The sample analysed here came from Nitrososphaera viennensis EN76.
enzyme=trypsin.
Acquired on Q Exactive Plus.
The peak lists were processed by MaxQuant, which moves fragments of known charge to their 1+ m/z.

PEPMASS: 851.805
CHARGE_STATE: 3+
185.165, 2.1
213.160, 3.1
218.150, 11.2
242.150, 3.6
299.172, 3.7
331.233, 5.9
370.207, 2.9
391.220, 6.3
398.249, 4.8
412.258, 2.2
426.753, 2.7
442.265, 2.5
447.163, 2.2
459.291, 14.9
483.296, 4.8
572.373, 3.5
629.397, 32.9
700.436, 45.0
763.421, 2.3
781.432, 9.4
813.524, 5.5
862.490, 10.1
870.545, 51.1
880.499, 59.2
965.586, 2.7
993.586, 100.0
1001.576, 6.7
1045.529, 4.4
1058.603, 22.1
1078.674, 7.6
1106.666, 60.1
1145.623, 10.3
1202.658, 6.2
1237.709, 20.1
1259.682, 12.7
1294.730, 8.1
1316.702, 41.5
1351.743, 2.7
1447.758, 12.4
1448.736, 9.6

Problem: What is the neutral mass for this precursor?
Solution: Result 2552.393 Da; calc: (m/z − 1.00728) × 3.

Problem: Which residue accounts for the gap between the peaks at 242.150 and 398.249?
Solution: For a gap of 156.099, the match is arginine (R), with residue mass 156.101.

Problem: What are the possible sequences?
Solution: AGIRPGQTVLIMGGGSGMGIAGIQIAK 99%

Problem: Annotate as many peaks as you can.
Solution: 185.165 internal-VL-CO, 213.160 internal-VL, 218.150 y2, 242.150 b3, 299.172 internal-GIQ, 331.233 y3, 370.207 internal-AGIQ, 391.220 b8++, 398.249 b4, 412.258 internal-GIQI, 442.265 y4-NH3, 459.291 y4, 572.373 y5, 629.397 y6, 700.436 y7, 763.421 b8-H2O, 781.432 b8, 813.524 y8, 862.490 b9-H2O, 870.545 y9, 880.499 b9, 965.586 a10, 993.586 b10, 1001.576 y10, 1058.603 y11, 1078.674 a11, 1106.666 b11, 1145.623 y12, 1202.658 y13, 1237.709 b12, 1259.682 y14, 1294.730 b13, 1316.702 y15, 1351.743 b14, 1447.758 y16

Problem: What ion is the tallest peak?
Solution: m/z 993.586 is b10: the first 10 residues (AGIRPGQTVL), charge 1+.

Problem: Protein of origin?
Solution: Putative NAD-dependent alcohol dehydrogenase (NVIE_018980, A0A060HSL0), residues 183 to 209.